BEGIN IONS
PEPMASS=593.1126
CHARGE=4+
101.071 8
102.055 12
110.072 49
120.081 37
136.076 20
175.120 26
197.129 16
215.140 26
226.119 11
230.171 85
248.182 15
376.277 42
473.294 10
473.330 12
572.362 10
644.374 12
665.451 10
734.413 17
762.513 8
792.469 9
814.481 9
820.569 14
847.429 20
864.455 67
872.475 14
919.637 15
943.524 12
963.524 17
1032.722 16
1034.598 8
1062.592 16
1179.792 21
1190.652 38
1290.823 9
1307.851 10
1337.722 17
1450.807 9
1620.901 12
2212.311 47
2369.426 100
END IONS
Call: [+229.1629]-HRPEDVVQFLVSK[+229.1629]K[+229.1629] (0.99)
Share of listed intensity explained: 67% | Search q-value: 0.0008 | Protein match: HCLS1-binding protein 3 (HS1BP3, Q53T59) | Residues: 57-70 | Species: Homo sapiens | Precursor neutral mass: 2368.421 Da | Residues the ladder does not order: H1-D5, S12-K13
Peak assignments:
* 101.07 = immonium Q
* 102.06 = immonium E
* 110.07 = immonium H
* 120.08 = immonium F
* 230.17 = intact tag
* 376.28 = y1
* 820.57 = y3
* 847.43 = b5-NH3
* 864.46 = b5
* 919.64 = y4
* 963.52 = b6
* 1032.72 = y5
* 1034.60 = a7
* 1062.59 = b7
* 1179.79 = y6
* 1190.65 = b8
* 1290.82 = y7-NH3
* 1307.85 = y7
* 1337.72 = b9
* 1450.81 = b10
* 2369.43 = prec

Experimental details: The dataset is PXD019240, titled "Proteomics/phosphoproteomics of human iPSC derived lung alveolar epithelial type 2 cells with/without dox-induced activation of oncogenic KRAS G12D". This sample is of Homo sapiens origin. Sample details: strain: iPSC line with NKX2-1 GFP and SFTPC tdTomato reporters; material: iPSC-derived alveolar epithelial type 2 cells; genotype: doxycycline-inducible KRAS G12D in AAVS1; extract: whole proteome; tmt mix: doxycycline vs vehicle. Protein digestion was performed with trypsin. The instrument in this experiment was Q Exactive HF-X. These are deconvoluted peaks, so an ion of higher charge, the precursor included, can appear at its 1+ m/z.